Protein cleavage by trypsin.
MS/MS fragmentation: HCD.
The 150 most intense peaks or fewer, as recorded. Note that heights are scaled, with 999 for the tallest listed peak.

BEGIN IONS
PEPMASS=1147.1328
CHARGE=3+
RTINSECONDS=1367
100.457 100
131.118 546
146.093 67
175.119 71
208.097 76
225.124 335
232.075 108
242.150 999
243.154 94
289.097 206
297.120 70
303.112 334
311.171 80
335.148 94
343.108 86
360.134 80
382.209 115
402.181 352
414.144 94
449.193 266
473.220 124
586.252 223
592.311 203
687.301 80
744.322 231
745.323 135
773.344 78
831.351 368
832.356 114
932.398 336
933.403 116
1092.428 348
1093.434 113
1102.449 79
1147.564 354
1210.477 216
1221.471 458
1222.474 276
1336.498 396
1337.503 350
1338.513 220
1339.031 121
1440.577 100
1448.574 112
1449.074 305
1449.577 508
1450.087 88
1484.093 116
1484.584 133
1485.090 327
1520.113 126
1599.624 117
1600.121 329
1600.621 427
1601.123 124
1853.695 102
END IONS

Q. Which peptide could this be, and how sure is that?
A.
* IQC(cam)AAGYEQSEHNVC(cam)QDIDEC(cam)TSGTHNC(cam)R - confident, 99%

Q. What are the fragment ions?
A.
175.119,y(1)
335.148,y(2)
449.193,y(3)
586.252,y(4)
687.301,y(5)
744.322,y(6)
831.351,y(7)
932.398,y(8)
1092.428,y(9)
1221.471,y(10)
1336.498,y(11)
1448.574,y(24)++
1484.093,y(25)++
1599.624,y(27)++
242.150,b(2)
402.181,b(3)
473.220,b(4)
225.124,b(2)-NH3
232.075,int. C(cam)A
289.097,int. QC(cam)
303.112,int. C(cam)AA
360.134,int. QC(cam)A
243.154,b(2) 13C
745.323,y(6) 13C
832.356,y(7) 13C
933.403,y(8) 13C
1093.434,y(9) 13C
1222.474,y(10) 13C
1337.503,y(11) 13C
1338.513,y(11) 13C2
1449.074,y(24)++ 13C
1449.577,y(24)++ 13C2
1450.087,y(24)++ 13C3
1484.584,y(25)++ 13C
1485.090,y(25)++ 13C2
1600.121,y(27)++ 13C
1600.621,y(27)++ 13C2
1601.123,y(27)++ 13C3

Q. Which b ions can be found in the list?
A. b2, b3 and b4.

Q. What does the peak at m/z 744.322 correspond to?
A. At m/z 744.322: y(6), corresponding to the last 6 residues (GTHNCR), charge 1+.

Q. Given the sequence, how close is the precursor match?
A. Using the theoretical m/z of 1147.1312, one obtains an error of +1.4 ppm.